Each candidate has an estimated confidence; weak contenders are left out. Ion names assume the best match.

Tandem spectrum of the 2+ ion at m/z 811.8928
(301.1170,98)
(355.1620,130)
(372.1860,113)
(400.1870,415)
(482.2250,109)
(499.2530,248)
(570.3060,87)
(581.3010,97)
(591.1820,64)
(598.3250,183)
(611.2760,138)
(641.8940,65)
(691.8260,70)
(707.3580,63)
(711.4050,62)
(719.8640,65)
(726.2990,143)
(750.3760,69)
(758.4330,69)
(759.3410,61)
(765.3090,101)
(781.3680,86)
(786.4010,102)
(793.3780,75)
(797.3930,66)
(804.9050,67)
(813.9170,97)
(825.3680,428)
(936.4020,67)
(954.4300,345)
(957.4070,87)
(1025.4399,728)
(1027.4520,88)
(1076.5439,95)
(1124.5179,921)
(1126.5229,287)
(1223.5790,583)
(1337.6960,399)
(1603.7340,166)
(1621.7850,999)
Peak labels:
- 611.2760: y5
- 726.2990: y6 +D
- 825.3680: y7 +V
- 1025.4399: y9 +AE
- 1124.5179: y10 +V
- 1223.5790: y11 +V
- 301.1170: b3 +ADN
- 400.1870: b4 +V
- 499.2530: b5 +V
- 598.3250: b6 +V
- 936.4020: y8-H2O
- 482.2250: b5-NH3
- 581.3010: b6-NH3
- 781.3680: b8-NH3
Candidate: ADNVVVAEVDADN(+0.98)YK 0.85
Modified residues: deamidation on N13
Formula: C69H107N17O28
Calculated monoisotopic mass: 1621.7471 Da
Intensity explained: 52%
Cleavages seen: 7 of 14
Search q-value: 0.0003
Observed mass: 1621.771 Da

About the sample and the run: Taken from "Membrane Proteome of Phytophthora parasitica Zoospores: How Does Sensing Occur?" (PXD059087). Sample species: Phytophthora nicotianae. Sample details: material: zoospore flagella membrane fraction; time: zoospore stage; medium: V8 liquid medium, then 2% water agar for 7 days, zoospores released in water; extract: membrane-enriched (Mem-PER), SDS-PAGE gel band in-gel tryptic digest. Digestion was done with trypsin. Instrument used: timsTOF Pro.